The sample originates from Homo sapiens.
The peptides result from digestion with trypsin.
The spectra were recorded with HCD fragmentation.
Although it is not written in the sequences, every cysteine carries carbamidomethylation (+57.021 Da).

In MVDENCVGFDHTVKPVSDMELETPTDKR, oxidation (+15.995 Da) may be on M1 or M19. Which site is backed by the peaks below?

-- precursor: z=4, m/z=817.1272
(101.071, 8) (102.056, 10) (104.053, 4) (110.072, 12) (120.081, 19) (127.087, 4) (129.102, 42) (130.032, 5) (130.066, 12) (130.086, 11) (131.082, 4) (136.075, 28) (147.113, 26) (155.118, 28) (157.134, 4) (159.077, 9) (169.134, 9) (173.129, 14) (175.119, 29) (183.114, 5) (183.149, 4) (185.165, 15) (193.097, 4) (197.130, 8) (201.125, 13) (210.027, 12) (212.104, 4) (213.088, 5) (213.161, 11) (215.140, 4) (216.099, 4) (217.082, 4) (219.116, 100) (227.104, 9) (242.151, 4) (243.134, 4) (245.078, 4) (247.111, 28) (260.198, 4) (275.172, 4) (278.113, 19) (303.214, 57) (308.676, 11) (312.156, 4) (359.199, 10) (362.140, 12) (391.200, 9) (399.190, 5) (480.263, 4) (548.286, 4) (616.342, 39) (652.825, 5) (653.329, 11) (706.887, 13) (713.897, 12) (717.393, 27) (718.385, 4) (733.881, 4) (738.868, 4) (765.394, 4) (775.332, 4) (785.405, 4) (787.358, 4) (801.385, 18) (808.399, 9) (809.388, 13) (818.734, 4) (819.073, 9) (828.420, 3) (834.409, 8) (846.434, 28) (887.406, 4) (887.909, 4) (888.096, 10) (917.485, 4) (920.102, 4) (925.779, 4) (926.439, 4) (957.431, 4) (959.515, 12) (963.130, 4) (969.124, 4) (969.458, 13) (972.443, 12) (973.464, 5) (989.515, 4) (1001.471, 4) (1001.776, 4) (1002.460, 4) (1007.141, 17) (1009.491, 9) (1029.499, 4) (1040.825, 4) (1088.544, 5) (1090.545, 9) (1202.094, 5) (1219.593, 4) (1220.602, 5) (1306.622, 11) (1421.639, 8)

The evidence from b2 at 247.111, y21 3+ at 801.385 and y26 3+ at 1007.141 fits M1 and not M19. M(ox)VDENCVGFDHTVKPVSDMELETPTDKR, with M1 as the site.

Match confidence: very strong
Matched peaks: 102.056: immonium E, 104.053: immonium M, 110.072: immonium H, 120.081: immonium F, 169.134: int PV-CO, 173.129: int TV-CO, 175.119: y1, 183.114: b2-CH4SO, 197.130: int PV, 201.125: int TV, 215.140: int EL-CO, 217.082: int TD, 219.116: a2, 243.134: int EL, 245.078: int DE, 247.111: b2, 303.214: y2, 308.676: y5 2+, 359.199: y6 2+, 362.140: b3, 399.190: int PVSD, 480.263: y8 2+, 616.342: y5, 717.393: y6, 801.385: y21 3+, 809.388: y14 2+, 828.420: y7-H2O, 834.409: y22 3+, 846.434: y7, 925.779: y24 3+, 957.431: b17-H2O 2+, 959.515: y8, 1007.141: y26 3+, 1088.544: y9, 1090.545: y19-H2O 2+, 1219.593: y10, 1220.602: y10 13C, 1421.639: y12